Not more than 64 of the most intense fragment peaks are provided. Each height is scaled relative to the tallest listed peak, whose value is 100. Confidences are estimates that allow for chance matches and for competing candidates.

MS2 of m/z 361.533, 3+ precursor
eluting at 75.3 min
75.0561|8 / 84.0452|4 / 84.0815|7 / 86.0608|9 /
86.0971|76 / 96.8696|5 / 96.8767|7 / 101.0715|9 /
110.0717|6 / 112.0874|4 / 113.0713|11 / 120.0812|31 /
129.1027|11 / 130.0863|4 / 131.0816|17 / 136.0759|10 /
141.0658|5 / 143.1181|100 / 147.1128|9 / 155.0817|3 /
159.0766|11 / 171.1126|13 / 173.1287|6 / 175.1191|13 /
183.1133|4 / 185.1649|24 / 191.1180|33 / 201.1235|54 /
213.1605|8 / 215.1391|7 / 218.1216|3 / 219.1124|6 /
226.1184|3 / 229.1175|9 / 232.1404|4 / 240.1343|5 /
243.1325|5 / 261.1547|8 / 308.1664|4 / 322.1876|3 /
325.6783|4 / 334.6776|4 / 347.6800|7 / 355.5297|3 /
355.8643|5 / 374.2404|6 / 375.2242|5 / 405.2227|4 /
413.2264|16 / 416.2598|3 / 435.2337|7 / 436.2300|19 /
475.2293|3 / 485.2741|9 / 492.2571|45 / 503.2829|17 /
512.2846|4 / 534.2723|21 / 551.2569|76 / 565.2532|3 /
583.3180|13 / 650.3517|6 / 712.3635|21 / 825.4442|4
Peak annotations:
147.1128 y1
375.2242 y3
512.2846 y4
583.3180 y5
712.3635 y6
825.4442 y7
413.2264 y7++
159.0766 b2
129.1027 y1-H2O
130.0863 y1-NH3
347.6800 y6-H2O++
141.0658 b2-H2O
240.1343 b3-H2O
131.0816 a2
355.5297 parent-H2O+++
322.1876 int AHL
84.0452 imm. E-H2O
84.0815 imm. K-NH3
86.0971 imm. L/I
110.0717 imm. H
Putative peptide: GTVIEAHLDK [almost certain]
Modifications: none | Cleavages seen: 7 of 9 | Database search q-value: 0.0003 | Measured neutral mass: 1081.577 Da | Order taken from the database: G1-T2, L8-D9

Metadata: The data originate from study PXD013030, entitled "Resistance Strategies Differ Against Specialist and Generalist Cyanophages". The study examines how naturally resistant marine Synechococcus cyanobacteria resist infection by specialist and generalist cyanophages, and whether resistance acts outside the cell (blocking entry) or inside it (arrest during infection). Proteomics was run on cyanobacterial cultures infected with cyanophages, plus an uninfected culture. Sample conditions: organism: Synechococcus; treatment: cyanophage infection. Digestion protease: trypsin. Fragmentation was carried out by HCD, with Q Exactive as the instrument.